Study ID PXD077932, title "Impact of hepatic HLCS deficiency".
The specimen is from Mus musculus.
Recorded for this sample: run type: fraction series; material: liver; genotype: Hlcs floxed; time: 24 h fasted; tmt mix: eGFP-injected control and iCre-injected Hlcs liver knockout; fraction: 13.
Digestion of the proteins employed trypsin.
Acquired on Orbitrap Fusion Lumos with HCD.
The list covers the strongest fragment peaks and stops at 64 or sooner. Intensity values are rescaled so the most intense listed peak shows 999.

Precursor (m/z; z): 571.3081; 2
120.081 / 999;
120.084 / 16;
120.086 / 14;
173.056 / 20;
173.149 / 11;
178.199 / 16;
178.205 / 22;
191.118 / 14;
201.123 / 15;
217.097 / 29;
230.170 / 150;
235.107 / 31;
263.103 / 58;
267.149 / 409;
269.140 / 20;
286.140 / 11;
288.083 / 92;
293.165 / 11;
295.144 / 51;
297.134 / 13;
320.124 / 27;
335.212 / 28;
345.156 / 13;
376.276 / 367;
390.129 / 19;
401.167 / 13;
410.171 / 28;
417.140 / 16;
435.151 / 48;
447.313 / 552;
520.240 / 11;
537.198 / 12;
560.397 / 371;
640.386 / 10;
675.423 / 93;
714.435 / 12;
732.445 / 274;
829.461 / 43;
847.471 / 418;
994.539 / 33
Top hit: FFDGDLAK[+229.1629]
Match confidence: confident, 99%
Modified residues: a TMT 6/10/11-plex tag on K8; Calculated monoisotopic mass: 1140.6018 Da; Error: -0.1 ppm; Backbone bonds with an ion: 7 of 7; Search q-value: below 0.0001; Protein: Glucosamine-6-phosphate deaminase 1 (Gnpda1, O88958); Measured neutral mass: 1140.602 Da
Interpreted peaks: 120.08: immonium F; 447.31: y2; 847.47: y6; 267.15: a2; 560.40: y3; 376.28: y1; 732.45: y5; 230.17: intact tag; 675.42: y4; 288.08: internal DGD; 263.10: internal FD; 295.14: b2; 435.15: internal FDGD; 829.46: y6-H2O; 994.54: y7; 235.11: internal FD-CO; 410.17: b3; 320.12: internal FDG; 173.06: internal DG; 401.17: internal DGDL; 714.44: y5-H2O; 286.14: internal GDL